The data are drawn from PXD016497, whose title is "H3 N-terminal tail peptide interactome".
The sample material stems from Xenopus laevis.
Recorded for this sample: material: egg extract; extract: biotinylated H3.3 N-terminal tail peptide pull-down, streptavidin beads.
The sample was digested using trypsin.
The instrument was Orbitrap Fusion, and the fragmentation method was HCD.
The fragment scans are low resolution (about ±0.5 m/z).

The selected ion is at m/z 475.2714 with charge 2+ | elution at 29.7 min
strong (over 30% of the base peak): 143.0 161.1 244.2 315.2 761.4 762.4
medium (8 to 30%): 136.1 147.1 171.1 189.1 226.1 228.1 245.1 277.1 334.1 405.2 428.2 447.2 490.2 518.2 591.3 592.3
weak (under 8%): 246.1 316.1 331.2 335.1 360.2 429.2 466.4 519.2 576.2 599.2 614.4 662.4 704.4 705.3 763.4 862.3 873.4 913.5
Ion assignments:
244.2,y2
161.1,a2
761.4,y7
315.2,y3
228.1,b3-H2O
591.3,y5
189.1,b2
136.1,immonium Y
171.1,b2-H2O
147.1,y1
428.2,y4
226.1,y2-H2O
704.4,y6
466.4,prec-H2O^2
429.2,y4 iso1
331.2,a4
Peptide matches:
  STGLYLAPK - confident
PTMs: none
Elemental formula: C44H72N10O13
Precursor error: +0.2 ppm
Share of listed intensity explained: 64%
Bond coverage: 7 of 8
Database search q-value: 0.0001
Measured neutral mass: 948.528 Da
Order not shown by the fragments: S1-T2